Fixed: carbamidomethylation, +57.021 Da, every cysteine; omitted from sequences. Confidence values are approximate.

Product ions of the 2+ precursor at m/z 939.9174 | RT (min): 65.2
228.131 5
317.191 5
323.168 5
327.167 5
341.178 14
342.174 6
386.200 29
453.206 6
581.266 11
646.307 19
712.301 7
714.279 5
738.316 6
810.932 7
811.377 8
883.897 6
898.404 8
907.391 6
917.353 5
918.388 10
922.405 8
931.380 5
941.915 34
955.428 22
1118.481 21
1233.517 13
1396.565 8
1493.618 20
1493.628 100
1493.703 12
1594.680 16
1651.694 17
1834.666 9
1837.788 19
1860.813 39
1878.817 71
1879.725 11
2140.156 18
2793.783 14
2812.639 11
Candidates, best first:
#1 NLGTPYDYGSVMQYDR	0.99
Mods: none | Molecular formula: C82H119N21O28S | Precursor error: -2.7 ppm | Backbone bonds with an ion: 12 of 15 | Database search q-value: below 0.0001 | Residues whose order the peaks leave open: N1-L2, Y14-R16
Peak assignments: y3 at 453.206; y4 at 581.266; y5 at 712.301; y6 at 811.377; y7 at 898.404; y8 at 955.428; y9 at 1118.481; y10 at 1233.517; y11 at 1396.565; y12 at 1493.628; y13 at 1594.680; y14 at 1651.694; b2 at 228.131; b4 at 386.200; b6 at 646.307; y12-H2O++ at 738.316; b8-NH3 at 907.391; parent at 1878.817

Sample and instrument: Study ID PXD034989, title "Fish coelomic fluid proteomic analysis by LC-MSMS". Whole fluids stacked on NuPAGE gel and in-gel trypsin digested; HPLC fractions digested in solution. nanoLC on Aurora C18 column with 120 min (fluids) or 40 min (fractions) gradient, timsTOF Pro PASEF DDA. For digestion, trypsin was used. MS instrument: timsTOF Pro.